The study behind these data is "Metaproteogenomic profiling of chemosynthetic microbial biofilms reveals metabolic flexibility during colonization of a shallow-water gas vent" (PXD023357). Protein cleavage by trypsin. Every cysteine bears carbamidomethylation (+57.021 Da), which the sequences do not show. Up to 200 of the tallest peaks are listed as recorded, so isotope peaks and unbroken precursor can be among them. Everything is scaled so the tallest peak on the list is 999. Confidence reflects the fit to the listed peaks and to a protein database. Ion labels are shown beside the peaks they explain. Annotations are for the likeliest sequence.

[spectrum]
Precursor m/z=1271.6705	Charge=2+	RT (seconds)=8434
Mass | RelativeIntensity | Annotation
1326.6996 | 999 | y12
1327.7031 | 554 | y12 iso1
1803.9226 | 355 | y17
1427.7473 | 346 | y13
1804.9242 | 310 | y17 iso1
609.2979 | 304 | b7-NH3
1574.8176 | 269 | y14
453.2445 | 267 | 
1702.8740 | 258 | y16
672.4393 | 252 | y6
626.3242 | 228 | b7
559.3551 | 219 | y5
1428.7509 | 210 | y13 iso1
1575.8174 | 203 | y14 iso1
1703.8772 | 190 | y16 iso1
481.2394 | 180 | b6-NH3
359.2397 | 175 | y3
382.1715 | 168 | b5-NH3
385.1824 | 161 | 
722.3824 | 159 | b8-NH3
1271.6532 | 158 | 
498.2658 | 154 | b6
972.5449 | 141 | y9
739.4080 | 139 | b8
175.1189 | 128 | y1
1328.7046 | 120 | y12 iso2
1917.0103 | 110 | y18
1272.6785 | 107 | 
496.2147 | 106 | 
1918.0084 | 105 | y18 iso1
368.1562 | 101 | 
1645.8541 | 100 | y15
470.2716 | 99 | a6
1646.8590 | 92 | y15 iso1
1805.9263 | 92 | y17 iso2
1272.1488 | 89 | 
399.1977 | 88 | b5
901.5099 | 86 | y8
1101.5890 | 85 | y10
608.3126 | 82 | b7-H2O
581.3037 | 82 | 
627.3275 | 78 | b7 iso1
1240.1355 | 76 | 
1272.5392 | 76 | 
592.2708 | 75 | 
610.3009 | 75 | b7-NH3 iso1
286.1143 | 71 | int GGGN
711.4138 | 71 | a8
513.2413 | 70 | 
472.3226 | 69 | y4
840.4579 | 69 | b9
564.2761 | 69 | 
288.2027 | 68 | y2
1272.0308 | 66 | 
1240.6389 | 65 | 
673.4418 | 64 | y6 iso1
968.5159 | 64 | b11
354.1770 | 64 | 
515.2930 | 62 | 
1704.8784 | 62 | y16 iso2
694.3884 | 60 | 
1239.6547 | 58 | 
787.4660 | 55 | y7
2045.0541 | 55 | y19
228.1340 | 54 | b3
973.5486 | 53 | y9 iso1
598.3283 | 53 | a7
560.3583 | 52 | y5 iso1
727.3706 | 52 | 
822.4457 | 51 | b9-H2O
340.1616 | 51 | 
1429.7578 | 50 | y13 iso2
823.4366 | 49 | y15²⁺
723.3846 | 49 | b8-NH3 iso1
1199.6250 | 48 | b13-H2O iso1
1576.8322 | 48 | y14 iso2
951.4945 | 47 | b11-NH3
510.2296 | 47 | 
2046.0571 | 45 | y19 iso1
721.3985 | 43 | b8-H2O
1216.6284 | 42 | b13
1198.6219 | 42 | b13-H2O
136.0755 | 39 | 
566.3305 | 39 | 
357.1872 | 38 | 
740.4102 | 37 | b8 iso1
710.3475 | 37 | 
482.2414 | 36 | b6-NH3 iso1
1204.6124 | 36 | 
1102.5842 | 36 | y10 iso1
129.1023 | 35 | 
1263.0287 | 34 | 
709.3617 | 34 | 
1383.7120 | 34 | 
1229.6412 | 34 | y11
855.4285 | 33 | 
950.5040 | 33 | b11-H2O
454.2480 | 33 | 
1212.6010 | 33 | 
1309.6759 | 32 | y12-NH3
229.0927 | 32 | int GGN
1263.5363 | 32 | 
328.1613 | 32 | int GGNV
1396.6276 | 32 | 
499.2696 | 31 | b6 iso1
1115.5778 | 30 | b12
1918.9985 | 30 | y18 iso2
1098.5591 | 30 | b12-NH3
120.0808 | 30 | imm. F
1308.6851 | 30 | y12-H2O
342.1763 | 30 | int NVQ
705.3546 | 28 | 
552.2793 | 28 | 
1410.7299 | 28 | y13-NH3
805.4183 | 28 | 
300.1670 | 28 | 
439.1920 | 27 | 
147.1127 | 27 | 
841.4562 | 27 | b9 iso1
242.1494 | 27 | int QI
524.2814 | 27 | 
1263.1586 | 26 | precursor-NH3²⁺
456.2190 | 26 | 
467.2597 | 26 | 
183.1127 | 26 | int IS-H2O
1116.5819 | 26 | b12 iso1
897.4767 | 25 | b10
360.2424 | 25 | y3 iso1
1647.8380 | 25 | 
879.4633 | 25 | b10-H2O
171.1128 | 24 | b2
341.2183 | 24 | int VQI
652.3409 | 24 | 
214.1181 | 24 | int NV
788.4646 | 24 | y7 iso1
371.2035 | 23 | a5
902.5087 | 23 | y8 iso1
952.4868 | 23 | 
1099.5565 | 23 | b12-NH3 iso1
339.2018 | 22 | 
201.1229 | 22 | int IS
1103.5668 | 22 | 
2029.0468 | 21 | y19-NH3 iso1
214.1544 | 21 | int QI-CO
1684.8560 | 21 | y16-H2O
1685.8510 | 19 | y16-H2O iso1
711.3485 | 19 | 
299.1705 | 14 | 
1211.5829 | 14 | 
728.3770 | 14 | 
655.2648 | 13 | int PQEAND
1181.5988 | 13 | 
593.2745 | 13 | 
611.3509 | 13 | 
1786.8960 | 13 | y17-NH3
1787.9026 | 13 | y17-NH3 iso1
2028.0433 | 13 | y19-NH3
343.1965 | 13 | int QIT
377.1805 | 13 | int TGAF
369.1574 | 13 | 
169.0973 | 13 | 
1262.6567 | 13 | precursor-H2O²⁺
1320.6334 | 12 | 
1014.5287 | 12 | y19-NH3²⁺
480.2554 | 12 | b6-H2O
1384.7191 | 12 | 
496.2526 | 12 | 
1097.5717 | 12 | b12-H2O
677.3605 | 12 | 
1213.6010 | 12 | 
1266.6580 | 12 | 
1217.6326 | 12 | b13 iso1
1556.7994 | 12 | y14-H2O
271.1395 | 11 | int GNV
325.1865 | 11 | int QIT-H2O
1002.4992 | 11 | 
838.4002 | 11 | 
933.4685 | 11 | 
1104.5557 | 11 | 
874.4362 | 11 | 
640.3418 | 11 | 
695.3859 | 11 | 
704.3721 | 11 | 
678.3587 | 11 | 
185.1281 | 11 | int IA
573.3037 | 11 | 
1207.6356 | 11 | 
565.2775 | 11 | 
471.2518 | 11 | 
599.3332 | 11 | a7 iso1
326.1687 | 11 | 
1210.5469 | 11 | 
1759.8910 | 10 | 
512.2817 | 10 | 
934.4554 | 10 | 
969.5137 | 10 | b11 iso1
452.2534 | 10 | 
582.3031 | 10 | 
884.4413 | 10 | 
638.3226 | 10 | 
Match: IGGGNVQITGAFTPQEANDISIALR, very high
Modified residues: none
Chemical formula: C110H180N32O37
Theoretical neutral mass: 2541.3187 Da
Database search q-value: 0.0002
Observed mass: 2541.326 Da
Residues the ladder does not order: I1-G2, G4-N5